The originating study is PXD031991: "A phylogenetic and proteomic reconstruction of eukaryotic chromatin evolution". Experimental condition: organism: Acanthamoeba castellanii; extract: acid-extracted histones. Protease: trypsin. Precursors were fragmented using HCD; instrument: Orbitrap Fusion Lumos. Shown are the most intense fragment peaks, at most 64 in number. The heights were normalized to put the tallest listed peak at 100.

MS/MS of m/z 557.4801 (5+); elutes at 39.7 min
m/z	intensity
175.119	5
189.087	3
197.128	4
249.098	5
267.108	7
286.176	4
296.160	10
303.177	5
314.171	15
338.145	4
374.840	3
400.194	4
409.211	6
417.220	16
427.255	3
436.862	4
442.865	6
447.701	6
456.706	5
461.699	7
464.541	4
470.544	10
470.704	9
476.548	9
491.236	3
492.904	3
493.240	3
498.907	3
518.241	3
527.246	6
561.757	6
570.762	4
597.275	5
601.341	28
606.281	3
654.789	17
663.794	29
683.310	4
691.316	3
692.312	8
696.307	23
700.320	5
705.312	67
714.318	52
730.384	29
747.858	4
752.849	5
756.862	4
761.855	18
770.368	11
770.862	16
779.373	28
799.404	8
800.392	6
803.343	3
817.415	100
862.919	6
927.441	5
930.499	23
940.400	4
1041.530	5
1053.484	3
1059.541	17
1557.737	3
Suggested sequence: EHAEHAAGHLSADTIK(prop)EISEK(prop)NQR - fairly high
Modified residues: propionylation on K16 and propionylation on K21
Elemental formula: C117H187N37O42
Theoretical neutral mass: 2782.3634 Da
Neutral mass: 2782.364 Da
Order not fixed by the main ion series: E1-H2, E4-G8
Explained peaks:
mz,ion
175.12,y1
249.10,b2-18
267.11,b2
286.18,internal-K(prop)E-28
296.16,internal-K(prop)E-18
303.18,y2
314.17,internal-K(prop)E
338.15,b3
400.19,y3-17
409.21,y6(2+)
417.22,y3
427.26,internal-IK(prop)E
442.87,b13(3+)
461.70,b9-18(2+)
470.70,b9(2+)
476.55,b14(3+)
518.24,b10-18(2+)
527.25,b10(2+)
561.76,b11-18(2+)
570.76,b11(2+)
597.28,b12-18(2+)
601.34,y4
606.28,b12(2+)
654.79,b13-18(2+)
663.79,b13(2+)
705.31,b14-18(2+)
714.32,b14(2+)
730.38,y5
761.86,b15-18(2+)
770.86,b15(2+)
799.40,y6-18
800.39,y6-17
803.34,b8
817.42,y6
862.92,b16(2+)
927.44,b17(2+)
930.50,y7
940.40,b9
1041.53,y8-18
1053.48,b10
1059.54,y8